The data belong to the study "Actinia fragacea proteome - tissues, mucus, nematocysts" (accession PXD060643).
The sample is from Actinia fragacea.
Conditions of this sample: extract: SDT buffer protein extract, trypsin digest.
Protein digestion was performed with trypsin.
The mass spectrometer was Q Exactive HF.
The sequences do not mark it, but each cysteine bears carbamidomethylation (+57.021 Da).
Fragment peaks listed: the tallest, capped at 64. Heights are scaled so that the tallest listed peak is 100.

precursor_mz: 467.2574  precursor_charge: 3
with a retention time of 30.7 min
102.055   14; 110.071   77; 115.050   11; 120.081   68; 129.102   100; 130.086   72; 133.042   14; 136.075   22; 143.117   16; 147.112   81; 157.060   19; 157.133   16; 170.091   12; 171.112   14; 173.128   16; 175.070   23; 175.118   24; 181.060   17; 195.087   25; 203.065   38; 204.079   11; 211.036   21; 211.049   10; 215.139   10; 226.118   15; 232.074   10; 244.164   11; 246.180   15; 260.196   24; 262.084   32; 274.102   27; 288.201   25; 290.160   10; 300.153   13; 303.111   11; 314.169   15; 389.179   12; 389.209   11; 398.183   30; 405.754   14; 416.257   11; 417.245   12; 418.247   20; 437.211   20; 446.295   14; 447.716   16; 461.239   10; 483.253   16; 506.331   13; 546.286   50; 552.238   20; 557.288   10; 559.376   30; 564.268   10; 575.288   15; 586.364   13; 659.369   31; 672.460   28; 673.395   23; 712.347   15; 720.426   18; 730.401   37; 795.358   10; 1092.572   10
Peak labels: 147.112 (y1 +K), 260.196 (y2 +I), 506.331 (y4 +VF), 720.426 (y6 +DV), 195.087 (b2 +HG), 437.211 (b4 +LE), 552.238 (b5 +D), 795.358 (b7 +KD), 398.183 (b7^2+), 447.716 (b8^2+ +V), 129.102 (y1-H2O), 130.086 (y1-NH3), 290.160 (b3-H2O), 389.179 (b7-H2O^2+), 300.153 (int(GLE)), 314.169 (int(DVV)), 461.239 (int(DVVF)), 102.055 (immonium E), 110.071 (immonium H), 120.081 (immonium F)
Proposed peptides:
- HGLEDKDVVFIK 99%
Mods: none
Molecular formula: C64H102N16O19
Theoretical neutral mass: 1398.7507 Da
Matched intensity: 45%
Bond coverage: 8 of 11
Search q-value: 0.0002
Observed mass: 1398.750 Da
Residues whose order the peaks leave open: H1-G2, L3-E4, V9-F10